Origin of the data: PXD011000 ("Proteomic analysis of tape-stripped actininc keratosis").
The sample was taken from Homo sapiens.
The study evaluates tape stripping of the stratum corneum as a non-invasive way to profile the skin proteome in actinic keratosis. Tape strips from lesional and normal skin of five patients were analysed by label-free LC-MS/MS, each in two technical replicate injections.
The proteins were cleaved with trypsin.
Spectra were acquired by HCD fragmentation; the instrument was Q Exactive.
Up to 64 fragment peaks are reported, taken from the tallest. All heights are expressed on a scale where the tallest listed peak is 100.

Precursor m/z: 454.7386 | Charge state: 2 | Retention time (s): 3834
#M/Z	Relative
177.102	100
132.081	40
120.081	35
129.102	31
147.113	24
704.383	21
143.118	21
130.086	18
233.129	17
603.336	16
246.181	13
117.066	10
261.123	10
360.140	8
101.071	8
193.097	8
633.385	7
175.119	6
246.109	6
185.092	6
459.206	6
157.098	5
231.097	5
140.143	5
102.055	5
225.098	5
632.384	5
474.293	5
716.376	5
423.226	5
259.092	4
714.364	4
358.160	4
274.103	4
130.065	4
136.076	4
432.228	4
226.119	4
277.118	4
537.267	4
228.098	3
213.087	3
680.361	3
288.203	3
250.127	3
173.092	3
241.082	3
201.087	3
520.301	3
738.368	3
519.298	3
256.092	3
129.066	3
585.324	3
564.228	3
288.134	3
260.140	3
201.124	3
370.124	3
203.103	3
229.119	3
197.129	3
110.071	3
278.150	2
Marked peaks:
y1 +K: 147.113
y2 +V: 246.181
y4 +EV: 474.293
y5 +E: 603.336
y6 +T: 704.383
b4: 564.228
y1-18: 129.102
y1-17: 130.086
y5-18: 585.324
b2-18: 288.134
a1: 177.102
a2: 278.150
int. EV-28: 201.124
int. TE-28: 203.103
int. TE-18: 213.087
int. EV: 229.119
int. TE: 231.097
int. EE-18: 241.082
int. EE: 259.092
int. EEV: 358.160
int. TEE: 360.140
int. TEEV: 459.206
imm. E: 102.055
imm. F: 120.081
Sequences that fit:
1. [+57.0215]-FTEEVVK [highly likely, 85%]
PTMs: carbamidomethylation on the N-terminus; Calculated monoisotopic mass: 907.4651 Da; Cleavages seen: 6 of 6; Source protein: 4-trimethylaminobutyraldehyde dehydrogenase (ALDH9A1, P49189); Position in protein: 304-310; Order not fixed by the main ion series: none